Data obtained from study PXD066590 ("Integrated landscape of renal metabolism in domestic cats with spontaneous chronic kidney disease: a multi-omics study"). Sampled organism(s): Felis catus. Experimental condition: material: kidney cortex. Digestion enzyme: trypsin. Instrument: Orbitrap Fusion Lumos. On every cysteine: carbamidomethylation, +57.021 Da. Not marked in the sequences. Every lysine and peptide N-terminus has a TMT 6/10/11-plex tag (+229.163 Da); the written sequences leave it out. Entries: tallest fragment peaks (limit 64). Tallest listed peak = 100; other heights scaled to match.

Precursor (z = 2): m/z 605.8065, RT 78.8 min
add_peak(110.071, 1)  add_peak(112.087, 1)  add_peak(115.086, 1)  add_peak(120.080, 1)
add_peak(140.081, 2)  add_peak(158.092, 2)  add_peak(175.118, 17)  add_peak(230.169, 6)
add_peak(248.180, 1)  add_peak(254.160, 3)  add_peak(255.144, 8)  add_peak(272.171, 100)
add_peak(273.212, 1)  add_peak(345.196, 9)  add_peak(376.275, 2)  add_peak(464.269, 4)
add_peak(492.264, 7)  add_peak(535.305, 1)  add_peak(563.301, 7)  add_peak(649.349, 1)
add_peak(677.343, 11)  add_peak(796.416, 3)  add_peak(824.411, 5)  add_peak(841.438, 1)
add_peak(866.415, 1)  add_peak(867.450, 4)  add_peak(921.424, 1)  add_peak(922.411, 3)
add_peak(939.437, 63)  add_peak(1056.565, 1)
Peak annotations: 112.09 is immonium R-NH3, 120.08 is immonium F, 158.09 is y1-NH3, 175.12 is y1, 230.17 is cleaved tag, 254.16 is y2-H2O, 255.14 is y2-NH3, 272.17 is y2, 345.20 is b1, 464.27 is a2, 492.26 is b2, 535.31 is a3, 563.30 is b3, 649.35 is a4, 677.34 is b4, 796.42 is a5, 824.41 is b5, 866.42 is y7, 921.42 is b6-H2O, 922.41 is b6-NH3, 939.44 is b6
Putative peptide: DFANFDPR
Reliability: 99%
Monoisotopic mass: 1209.5981 Da; Error: +0.3 ppm; Cleavages seen: 7 of 7; Source protein: Carbonic anhydrase (CA2, A0ABI7XXQ5); Location: 177-184; Taxon: Felis catus; Cleavage: one end was not made by the enzyme; Order not shown by the fragments: none